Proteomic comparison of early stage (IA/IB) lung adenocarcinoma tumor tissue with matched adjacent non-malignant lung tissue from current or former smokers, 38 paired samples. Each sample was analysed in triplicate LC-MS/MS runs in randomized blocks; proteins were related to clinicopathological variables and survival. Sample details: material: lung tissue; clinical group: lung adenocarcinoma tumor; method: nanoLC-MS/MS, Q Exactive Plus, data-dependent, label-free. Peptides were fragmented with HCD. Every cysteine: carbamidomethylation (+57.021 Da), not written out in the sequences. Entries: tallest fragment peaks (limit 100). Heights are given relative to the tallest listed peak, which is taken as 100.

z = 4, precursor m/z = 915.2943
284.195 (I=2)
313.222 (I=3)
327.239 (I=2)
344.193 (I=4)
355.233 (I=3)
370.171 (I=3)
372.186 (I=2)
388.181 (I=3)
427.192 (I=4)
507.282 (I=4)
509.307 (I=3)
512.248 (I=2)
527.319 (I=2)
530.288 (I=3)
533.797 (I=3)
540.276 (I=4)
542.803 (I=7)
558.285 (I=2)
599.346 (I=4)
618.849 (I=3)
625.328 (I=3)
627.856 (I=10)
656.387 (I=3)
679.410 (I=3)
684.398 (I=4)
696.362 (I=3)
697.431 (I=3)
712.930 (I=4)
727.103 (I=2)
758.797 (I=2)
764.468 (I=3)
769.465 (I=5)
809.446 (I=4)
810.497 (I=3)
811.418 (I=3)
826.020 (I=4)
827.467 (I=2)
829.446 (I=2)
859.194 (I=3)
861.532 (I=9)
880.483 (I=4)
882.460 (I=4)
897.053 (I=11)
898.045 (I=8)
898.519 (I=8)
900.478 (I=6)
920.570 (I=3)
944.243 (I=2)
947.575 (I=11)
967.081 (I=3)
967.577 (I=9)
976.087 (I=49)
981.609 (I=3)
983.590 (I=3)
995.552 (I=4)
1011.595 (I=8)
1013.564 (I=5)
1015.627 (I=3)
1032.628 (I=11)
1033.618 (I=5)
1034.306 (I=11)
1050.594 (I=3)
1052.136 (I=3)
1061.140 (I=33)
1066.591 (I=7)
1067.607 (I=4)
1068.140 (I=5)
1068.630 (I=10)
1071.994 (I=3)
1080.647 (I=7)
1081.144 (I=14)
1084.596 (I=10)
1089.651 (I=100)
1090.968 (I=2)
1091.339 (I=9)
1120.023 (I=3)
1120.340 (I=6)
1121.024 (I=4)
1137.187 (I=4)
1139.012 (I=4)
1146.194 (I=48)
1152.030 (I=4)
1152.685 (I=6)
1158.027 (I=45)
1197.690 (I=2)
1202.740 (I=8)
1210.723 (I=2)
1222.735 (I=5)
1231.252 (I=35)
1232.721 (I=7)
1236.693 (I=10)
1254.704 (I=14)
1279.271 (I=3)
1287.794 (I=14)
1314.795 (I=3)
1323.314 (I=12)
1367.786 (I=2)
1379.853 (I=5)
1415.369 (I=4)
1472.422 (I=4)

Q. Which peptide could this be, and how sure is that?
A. SVGGSGLGTLALALGILGGLGTAALLIGVILWQRRQR (99%)

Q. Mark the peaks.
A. 284.195 internal-LGI; 355.233 internal-LALG; 370.171 b5-H2O; 388.181 b5; 427.192 b6-H2O; 540.276 b7-H2O; 558.285 b7; 656.387 y10 2+; 712.930 y11 2+; 764.468 y21 3+; 769.465 y12 2+; 811.418 b10-H2O; 826.020 y13 2+; 829.446 b10; 861.532 y14 2+; 882.460 b11-H2O; 897.053 y15 2+; 900.478 b11; 947.575 y16 2+; 967.081 y17-H2O 2+; 967.577 y17-NH3 2+; 976.087 y17 2+; 981.609 y28 3+; 995.552 b12-H2O; 1013.564 b12; 1032.628 y18 2+; 1034.306 y30 3+; 1052.136 y19-H2O 2+; 1061.140 y19 2+; 1066.591 b13-H2O; 1071.994 y31 3+; 1080.647 y20-H2O 2+; 1081.144 y20-NH3 2+; 1084.596 b13; 1089.651 y20 2+; 1120.023 y33 3+; 1137.187 y21-H2O 2+; 1139.012 y34 3+; 1146.194 y21 2+; 1158.027 y35 3+; 1197.690 b14; 1202.740 y22 2+; 1222.735 y23-NH3 2+; 1231.252 y23 2+; 1236.693 b15-H2O; 1254.704 b15; 1279.271 y24-NH3 2+; 1287.794 y24 2+; 1314.795 y25-NH3 2+; 1323.314 y25 2+; 1367.786 b16; 1379.853 y26 2+; 1415.369 y27 2+

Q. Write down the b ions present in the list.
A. b5, b7, b10, b11, b12, b13, b14, b15 and b16.

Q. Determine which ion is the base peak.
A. Peak m/z 1089.651 -> y20 2+: the last 20 residues (GGLGTAALLIGVILWQRRQR), charge 2+.

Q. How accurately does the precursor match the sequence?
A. Against the calculated m/z of 915.2965, the error is -2.4 ppm.